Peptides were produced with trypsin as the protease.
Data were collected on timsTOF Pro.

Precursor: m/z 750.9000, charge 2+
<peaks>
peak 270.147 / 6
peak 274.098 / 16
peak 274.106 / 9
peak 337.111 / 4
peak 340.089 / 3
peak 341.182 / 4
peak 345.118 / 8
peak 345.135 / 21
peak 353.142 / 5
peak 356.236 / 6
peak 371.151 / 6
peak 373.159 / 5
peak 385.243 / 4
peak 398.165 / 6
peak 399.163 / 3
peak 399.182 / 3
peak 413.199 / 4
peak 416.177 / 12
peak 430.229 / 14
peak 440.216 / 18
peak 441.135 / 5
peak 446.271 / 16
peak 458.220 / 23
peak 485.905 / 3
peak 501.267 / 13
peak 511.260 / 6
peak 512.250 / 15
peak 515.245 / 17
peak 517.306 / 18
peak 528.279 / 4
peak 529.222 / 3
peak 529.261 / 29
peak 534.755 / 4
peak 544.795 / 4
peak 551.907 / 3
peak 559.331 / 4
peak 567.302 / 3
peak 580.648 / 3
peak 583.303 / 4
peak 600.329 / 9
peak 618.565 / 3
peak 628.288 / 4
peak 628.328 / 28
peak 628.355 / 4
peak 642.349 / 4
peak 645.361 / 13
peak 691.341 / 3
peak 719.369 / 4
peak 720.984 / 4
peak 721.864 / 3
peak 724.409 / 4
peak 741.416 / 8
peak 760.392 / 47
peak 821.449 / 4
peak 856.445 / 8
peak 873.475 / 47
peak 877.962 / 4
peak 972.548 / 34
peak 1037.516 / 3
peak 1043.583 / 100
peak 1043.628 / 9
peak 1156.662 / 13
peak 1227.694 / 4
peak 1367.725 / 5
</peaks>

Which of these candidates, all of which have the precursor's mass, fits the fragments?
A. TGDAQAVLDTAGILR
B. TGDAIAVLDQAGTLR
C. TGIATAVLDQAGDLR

B
Tally of matched b and y ions: 4 for A, 16 for B and 0 for C.

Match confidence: confident
Interpreted peaks:
  446.271 y4
  517.306 y5
  645.361 y6
  760.392 y7
  873.475 y8
  972.548 y9
  1043.583 y10
  1156.662 y11
  1227.694 y12
  274.106 b3
  345.135 b4
  458.220 b5
  529.261 b6
  628.328 b7
  741.416 b8
  856.445 b9
  440.216 b5-H2O
  511.260 b6-H2O
  1037.516 b11-H2O
  430.229 a5
  501.267 a6
  600.329 a7